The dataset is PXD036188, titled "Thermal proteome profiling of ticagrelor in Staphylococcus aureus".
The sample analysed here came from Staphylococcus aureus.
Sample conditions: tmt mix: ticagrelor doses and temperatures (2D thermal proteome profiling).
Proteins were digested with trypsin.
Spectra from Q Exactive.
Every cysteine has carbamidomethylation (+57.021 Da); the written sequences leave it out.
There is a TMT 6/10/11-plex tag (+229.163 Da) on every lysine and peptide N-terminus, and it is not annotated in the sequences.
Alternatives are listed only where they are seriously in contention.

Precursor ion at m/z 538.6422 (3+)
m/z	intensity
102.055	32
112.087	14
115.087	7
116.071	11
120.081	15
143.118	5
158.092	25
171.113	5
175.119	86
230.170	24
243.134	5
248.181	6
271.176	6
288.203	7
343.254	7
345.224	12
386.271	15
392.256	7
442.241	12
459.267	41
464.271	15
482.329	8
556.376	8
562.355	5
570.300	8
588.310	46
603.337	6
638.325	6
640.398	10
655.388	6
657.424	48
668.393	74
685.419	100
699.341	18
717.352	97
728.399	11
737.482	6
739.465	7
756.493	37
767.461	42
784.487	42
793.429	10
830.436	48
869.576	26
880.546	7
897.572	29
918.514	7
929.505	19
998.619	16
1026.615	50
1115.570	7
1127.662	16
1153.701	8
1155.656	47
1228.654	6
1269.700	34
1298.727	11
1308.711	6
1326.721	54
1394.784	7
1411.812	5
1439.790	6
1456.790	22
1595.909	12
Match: RLGEVIEENGLR
Certainty: confident, 99%
Lower-ranked matches: none found
Mods: only the fixed ones
Calculated mass: 1612.9100 Da
Precursor error: -3.2 ppm
Share of listed intensity explained: 86%
Backbone bonds with an ion: 11 of 11
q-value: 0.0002
Measured neutral mass: 1612.905 Da
Order taken from the database: none
Assigned peaks: [(102.055, "imm E"), (112.087, "imm R-NH3"), (143.118, "int(LG-CO)"), (158.092, "y1-NH3"), (171.113, "int(LG)"), (175.119, "y1"), (230.170, "whole tag"), (243.134, "int(IE)"), (271.176, "y2-NH3"), (288.203, "y2"), (345.224, "y3"), (386.271, "b1"), (442.241, "y4-NH3"), (459.267, "y4"), (482.329, "b2-NH3"), (556.376, "b3"), (570.300, "y5-H2O"), (588.310, "y5"), (657.424, "a4"), (668.393, "b4-NH3"), (685.419, "b4"), (699.341, "y6-H2O"), (717.352, "y6"), (756.493, "a5"), (767.461, "b5-NH3"), (784.487, "b5"), (830.436, "y7"), (869.576, "a6"), (880.546, "b6-NH3"), (897.572, "b6"), (929.505, "y8"), (998.619, "a7"), (1026.615, "b7"), (1115.570, "y10"), (1127.662, "a8"), (1155.656, "b8"), (1228.654, "y11"), (1269.700, "b9"), (1298.727, "a10"), (1308.711, "b10-H2O"), (1326.721, "b10")]